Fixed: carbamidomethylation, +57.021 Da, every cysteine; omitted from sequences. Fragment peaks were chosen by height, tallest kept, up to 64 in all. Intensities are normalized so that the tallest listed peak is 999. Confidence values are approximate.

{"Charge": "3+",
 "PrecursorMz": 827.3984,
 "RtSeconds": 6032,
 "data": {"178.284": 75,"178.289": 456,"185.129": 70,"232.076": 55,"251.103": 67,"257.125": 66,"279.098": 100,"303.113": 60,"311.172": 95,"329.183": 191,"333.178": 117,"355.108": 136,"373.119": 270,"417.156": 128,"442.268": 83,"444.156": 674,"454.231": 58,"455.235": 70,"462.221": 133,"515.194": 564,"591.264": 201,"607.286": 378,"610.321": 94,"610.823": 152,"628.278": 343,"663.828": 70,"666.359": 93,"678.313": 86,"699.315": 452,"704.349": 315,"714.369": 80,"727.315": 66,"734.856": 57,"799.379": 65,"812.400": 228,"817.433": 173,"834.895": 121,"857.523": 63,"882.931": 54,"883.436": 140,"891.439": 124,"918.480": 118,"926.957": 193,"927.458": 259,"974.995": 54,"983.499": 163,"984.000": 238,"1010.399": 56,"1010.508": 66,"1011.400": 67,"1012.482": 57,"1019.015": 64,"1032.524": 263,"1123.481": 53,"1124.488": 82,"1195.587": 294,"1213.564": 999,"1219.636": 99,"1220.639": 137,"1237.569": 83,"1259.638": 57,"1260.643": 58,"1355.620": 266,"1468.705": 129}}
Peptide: CTQ[-17.0265]AALALAELCYNTLLEEGEK
ID confidence: fair, 75%
Peaks accounted for:
333.18	y3
462.22	y4
591.26	y5
704.35	y6
817.43	y7
918.48	y8
1032.52	y9
1195.59	y10
1355.62	y11
678.31	y11^2
1468.71	y12
734.86	y12^2
799.38	y13^2
834.90	y14^2
891.44	y15^2
926.96	y16^2
983.50	y17^2
1019.02	y18^2
373.12	b3
444.16	b4
515.19	b5
628.28	b6
699.32	b7
812.40	b8
883.44	b9
1012.48	b10
882.93	y15-17^2
1010.51	y18-17^2
355.11	b3-18
185.13	internal AL
311.17	internal NTL-18
329.18	internal NTL
442.27	internal NTLL
927.46	y16^2+i
984.00	y17^2+i

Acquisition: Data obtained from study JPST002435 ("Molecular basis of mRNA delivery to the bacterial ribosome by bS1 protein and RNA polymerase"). Biological source: Escherichia coli. Proteins were proteolysed with trypsin. The mass spectrometer used was Orbitrap Fusion Lumos, with HCD as the fragmentation method.